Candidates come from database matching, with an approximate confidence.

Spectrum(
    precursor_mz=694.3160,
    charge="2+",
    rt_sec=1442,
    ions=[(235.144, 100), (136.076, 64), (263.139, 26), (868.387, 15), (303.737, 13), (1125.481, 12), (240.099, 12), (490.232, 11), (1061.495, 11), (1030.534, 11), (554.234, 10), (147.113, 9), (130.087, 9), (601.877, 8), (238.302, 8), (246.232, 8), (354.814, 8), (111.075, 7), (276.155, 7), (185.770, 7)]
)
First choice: YVEQSNLM(+15.99)MEK [uncertain, 55%] / YVEQSNLMM(+15.99)EK [uncertain, 45%]
The site of the modification is ambiguous.
Protein: FK506-binding protein 15 (FKBP15, Q5T1M5)
Protein positions: 605-615
Protein's organism: Homo sapiens
Identified fragments for the leading candidate:
235.144	a2
136.076	Y immonium
263.139	b2
868.387	y7
1125.481	y9
490.232	y4-CH4SO
1061.495	y9-CH4SO
554.234	y4
147.113	y1
130.087	y1-NH3
276.155	y2

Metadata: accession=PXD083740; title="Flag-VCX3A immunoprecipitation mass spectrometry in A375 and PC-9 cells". In terms of species, the sample is from Homo sapiens. The study identifies proteins associated with VCX3A in the nuclei of A375 melanoma and PC-9 lung adenocarcinoma cells. Cells carrying a doxycycline-inducible 3xFlag-VCX3A construct were grown with or without doxycycline, and the uninduced samples served as matched anti-Flag immunoprecipitation controls. Recorded for this sample: material: nuclear extract; genotype: doxycycline-inducible 3xFlag-VCX3A; extract: anti-Flag immunoprecipitate. The protease used was trypsin. Instrument = Q Exactive HF; fragmentation = HCD.